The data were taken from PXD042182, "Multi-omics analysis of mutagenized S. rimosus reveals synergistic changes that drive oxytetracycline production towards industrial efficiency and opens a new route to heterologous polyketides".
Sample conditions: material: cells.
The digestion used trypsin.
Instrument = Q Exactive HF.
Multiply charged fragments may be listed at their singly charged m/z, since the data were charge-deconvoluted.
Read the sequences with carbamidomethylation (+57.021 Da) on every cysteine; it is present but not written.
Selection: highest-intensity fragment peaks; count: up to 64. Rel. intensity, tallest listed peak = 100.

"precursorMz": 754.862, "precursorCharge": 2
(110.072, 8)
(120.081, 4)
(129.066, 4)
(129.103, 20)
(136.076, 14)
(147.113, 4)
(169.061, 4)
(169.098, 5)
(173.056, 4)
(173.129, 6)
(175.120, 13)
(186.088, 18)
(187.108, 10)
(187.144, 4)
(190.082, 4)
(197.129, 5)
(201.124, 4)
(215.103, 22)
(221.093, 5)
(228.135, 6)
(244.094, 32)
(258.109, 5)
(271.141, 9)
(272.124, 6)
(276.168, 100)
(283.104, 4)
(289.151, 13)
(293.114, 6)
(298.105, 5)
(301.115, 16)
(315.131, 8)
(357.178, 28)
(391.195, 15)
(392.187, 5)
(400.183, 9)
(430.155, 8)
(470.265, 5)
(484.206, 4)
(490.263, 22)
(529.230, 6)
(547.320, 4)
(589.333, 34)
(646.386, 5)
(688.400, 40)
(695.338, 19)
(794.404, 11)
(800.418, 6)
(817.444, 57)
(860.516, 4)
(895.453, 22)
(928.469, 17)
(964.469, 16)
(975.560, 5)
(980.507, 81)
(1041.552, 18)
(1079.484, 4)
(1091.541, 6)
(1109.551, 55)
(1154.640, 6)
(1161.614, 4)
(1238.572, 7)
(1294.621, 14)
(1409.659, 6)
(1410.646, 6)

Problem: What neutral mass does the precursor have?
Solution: 1507.709 Da, i.e. (m/z − 1.00728) × 2.

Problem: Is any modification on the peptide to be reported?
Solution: No.

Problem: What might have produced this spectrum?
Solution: VDGQEYEVVVDTR 99%

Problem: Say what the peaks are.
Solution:
* 175.120 = y1
* 276.168 = y2
* 391.195 = y3
* 490.263 = y4
* 589.333 = y5
* 688.400 = y6
* 817.444 = y7
* 980.507 = y8
* 1109.551 = y9
* 1294.621 = y11
* 1409.659 = y12
* 215.103 = b2
* 272.124 = b3
* 400.183 = b4
* 529.230 = b5
* 800.418 = y7-NH3
* 1091.541 = y9-H2O
* 187.108 = a2
* 173.056 = internal-DG
* 186.088 = internal-GQ
* 258.109 = internal-QE
* 293.114 = internal-EY
* 301.115 = internal-DGQ
* 315.131 = internal-GQE
* 430.155 = internal-DGQE
* 136.076 = imm(Y)

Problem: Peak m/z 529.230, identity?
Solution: m/z 529.230 is assigned as b5, that is, the first 5 residues (VDGQE), charge 1+.

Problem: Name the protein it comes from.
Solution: Carbon monoxide dehydrogenase small chain (cutS2, A0ABY3Z734), residues 9 to 21.

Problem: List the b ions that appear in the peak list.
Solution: b2, b3, b4 and b5.